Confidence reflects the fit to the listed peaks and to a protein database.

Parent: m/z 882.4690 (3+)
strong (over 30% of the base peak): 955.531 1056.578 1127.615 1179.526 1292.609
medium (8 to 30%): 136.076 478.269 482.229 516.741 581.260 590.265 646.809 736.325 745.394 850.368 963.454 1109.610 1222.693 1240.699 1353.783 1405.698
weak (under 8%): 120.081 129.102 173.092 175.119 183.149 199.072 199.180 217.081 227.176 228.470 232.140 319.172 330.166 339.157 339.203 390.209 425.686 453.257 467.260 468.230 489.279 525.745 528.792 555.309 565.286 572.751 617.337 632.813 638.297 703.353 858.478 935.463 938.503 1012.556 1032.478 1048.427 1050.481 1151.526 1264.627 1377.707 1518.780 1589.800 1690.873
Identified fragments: 955.531 [y9]; 1179.526 [b10]; 1127.615 [y11]; 1056.578 [y10]; 1292.609 [b11]; 1405.698 [b12]; 1240.699 [y12]; 581.260 [b10-18(2+)]; 850.368 [b7]; 478.269 [y9(2+)]; 646.809 [b11(2+)]; 590.265 [b10(2+)]; 963.454 [b8]; 1109.610 [y11-18]; 745.394 [y7]; 136.076 [Imm-Y]; 516.741 [b9-18(2+)]; 1353.783 [y13]; 1222.693 [y12-18]; 482.229 [b8(2+)]; 736.325 [b6]; 617.337 [y6]; 390.209 [y4]; 1032.478 [b9-18]; 1518.780 [b13]; 175.119 [y1]; 227.176 [IL internal]; 217.081 [SE internal]; 858.478 [y8]; 319.172 [y3]; 1377.707 [a12]; 703.353 [b12(2+)]; 489.279 [y5]; 528.792 [y10(2+)]; 1050.481 [b9]; 199.180 [IL-28 internal]; 525.745 [b9(2+)]; 638.297 [b11-17(2+)]; 1690.873 [b15]; 232.140 [y2]; 330.166 [ISE internal]; 555.309 [y11-18(2+)]; 173.092 [AT internal]; 938.503 [y9-17]; 425.686 [b7(2+)]; 467.260 [PLQQ internal]; 339.203 [PLQ internal]; 1151.526 [a10]; 199.072 [SE-18 internal]; 935.463 [a8]
Putative peptide: ARETYDNISEILIATPLQQVASGR - 0.99
Mods: none
Molecular formula: C114H189N33O39
Calculated mass: 2644.3820 Da
Precursor error: +1.2 ppm
Share of listed intensity explained: 91%
Backbone bonds with an ion: 18 of 23
Protein match: Lysine-specific demethylase 4D (KDM4D, Q6B0I6)
Protein positions: 59-82
Precursor neutral mass: 2644.385 Da
Order taken from the database: A1-D6

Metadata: The analysed material came from Homo sapiens. The sample: strain: HEK-293T; material: nuclear extract; extract: mNeonGreen-Trap immunoprecipitation. Protease: trypsin. These are HCD spectra acquired on Orbitrap Exploris 480.